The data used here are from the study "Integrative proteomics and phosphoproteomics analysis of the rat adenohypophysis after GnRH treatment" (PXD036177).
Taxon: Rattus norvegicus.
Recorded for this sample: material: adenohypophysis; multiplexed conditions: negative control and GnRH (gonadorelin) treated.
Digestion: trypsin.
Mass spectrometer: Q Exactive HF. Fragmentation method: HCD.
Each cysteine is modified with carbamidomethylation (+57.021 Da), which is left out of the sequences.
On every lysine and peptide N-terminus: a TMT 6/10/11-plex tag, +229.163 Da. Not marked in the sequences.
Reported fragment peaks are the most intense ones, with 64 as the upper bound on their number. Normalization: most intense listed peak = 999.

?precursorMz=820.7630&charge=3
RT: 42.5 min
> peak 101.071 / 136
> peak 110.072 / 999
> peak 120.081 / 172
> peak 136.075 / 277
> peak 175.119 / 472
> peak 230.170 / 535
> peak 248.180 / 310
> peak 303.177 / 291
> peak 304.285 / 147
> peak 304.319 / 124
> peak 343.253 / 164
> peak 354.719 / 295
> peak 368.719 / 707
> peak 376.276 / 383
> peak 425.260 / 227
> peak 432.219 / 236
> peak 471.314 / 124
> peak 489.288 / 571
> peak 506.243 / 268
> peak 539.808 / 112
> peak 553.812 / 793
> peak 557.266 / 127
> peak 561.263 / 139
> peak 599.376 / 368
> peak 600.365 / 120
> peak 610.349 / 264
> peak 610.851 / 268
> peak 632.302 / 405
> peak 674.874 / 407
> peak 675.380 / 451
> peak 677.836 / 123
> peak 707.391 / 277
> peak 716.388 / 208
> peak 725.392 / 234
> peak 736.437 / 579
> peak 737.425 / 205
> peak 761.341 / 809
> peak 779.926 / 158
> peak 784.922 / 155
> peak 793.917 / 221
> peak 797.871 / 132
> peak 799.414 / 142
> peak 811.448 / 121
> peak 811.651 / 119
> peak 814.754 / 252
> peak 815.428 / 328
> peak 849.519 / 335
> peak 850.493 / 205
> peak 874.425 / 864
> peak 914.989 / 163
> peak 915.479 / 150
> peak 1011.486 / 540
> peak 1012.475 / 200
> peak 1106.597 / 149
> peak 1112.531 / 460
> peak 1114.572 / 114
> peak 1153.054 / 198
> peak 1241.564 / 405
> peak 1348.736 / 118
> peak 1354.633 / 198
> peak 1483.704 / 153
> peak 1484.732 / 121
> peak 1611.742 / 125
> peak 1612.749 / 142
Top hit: LQQHIQELETHLEAEEGAR
Match confidence: high, 99%
Alternative assignments: none close
Mods: only the fixed ones
Theoretical neutral mass: 2459.2608 Da
Mass error: +2.6 ppm
Matched intensity: 76%
Cleavages seen: 17 of 18
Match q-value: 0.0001
From protein: Myosin heavy chain 14 (Myh14, A0A8I6A9A3)
Protein's organism: Rattus norvegicus
Residues whose order the peaks leave open: G17-A18
Marked peaks: imm Q at 101.071, imm H at 110.072, y(1) at 175.119, cleaved tag at 230.170, y(3) at 303.177, b(1) at 343.253, b(4)²⁺ at 368.719, b(5)²⁺ at 425.260, y(4) at 432.219, b(2) at 471.314, b(6)²⁺ at 489.288, y(9)²⁺ at 506.243, b(7)²⁺ at 553.812, y(5) at 561.263, b(3) at 599.376, b(8)²⁺ at 610.349, b(8)²⁺ M+1 at 610.851, y(6) at 632.302, b(9)²⁺ at 674.874, b(9)²⁺ M+1 at 675.380, y(12)²⁺ at 677.836, b(10)-H2O²⁺ at 716.388, b(10)²⁺ at 725.392, b(4) at 736.437, y(7) at 761.341, b(11)-H2O²⁺ at 784.922, b(11)²⁺ at 793.917, y(14)-NH3²⁺ at 797.871, precursor-H2O³⁺ at 814.754, b(5) at 849.519, y(8) at 874.425, b(13)²⁺ at 914.989, y(9) at 1011.486, b(7) at 1106.597, y(10) at 1112.531, y(11) at 1241.564, b(9) at 1348.736, y(12) at 1354.633, y(13) at 1483.704, y(14) at 1611.742, y(14) M+1 at 1612.749